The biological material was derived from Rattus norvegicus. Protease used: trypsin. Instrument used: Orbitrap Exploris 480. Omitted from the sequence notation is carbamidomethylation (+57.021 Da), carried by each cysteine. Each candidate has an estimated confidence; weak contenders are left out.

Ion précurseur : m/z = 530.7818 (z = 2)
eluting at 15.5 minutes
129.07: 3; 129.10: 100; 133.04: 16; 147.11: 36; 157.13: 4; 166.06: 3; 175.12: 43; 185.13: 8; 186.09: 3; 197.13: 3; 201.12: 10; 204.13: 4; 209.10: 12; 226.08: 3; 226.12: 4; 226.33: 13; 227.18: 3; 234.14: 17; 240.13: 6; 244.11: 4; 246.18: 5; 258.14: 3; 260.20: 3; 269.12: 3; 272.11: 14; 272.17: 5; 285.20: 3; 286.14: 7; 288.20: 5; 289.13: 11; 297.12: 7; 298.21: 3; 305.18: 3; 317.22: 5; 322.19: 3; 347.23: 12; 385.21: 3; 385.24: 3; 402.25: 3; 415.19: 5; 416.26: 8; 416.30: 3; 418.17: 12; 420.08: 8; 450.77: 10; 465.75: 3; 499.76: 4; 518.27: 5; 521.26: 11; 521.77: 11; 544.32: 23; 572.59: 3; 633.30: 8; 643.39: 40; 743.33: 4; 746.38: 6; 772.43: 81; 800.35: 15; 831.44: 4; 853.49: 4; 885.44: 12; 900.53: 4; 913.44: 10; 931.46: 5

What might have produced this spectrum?
1) CKEVQQIR, near certain

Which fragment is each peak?
133.04 (a1), 175.12 (y1), 240.13 (int. KE-H2O), 258.14 (int. KE), 272.11 (b2-NH3), 288.20 (y2), 289.13 (b2), 416.26 (y3), 418.17 (b3), 450.77 (y7^2), 521.77 (p-H2O^2), 544.32 (y4), 643.39 (y5), 772.43 (y6), 900.53 (y7)